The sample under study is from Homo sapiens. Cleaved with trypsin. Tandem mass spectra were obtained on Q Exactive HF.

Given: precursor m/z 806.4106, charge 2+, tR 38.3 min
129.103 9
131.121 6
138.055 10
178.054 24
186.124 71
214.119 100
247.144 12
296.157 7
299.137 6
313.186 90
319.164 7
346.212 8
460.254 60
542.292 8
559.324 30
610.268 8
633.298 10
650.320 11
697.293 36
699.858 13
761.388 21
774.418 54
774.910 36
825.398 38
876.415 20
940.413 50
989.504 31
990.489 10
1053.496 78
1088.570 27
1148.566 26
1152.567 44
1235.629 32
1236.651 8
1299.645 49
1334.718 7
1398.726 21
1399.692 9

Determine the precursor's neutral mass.
By the relation M = (m/z − 1.00728) × 2, M is 1610.807 Da.

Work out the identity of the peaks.
| m/z | ion |
|---|---|
| 610.27 | y6 |
| 697.29 | y7 |
| 825.40 | y8 |
| 940.41 | y9 |
| 1053.50 | y10 |
| 1152.57 | y11 |
| 1299.65 | y12 |
| 650.32 | y12++ |
| 1398.73 | y13 |
| 699.86 | y13++ |
| 214.12 | b2 |
| 313.19 | b3 |
| 460.25 | b4 |
| 559.32 | b5 |
| 633.30 | y7-CH4SO |
| 761.39 | y8-CH4SO |
| 876.42 | y9-CH4SO |
| 989.50 | y10-CH4SO |
| 1088.57 | y11-CH4SO |
| 296.16 | b3-NH3 |
| 542.29 | b5-NH3 |
| 186.12 | a2 |
| 247.14 | internal VF |
| 346.21 | internal VVF |

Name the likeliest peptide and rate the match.
NVVFVIDKSGSM(ox)SGR 0.99

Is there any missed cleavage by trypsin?
Yes: after K8 (1 in all).

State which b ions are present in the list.
b2, b3, b4 and b5.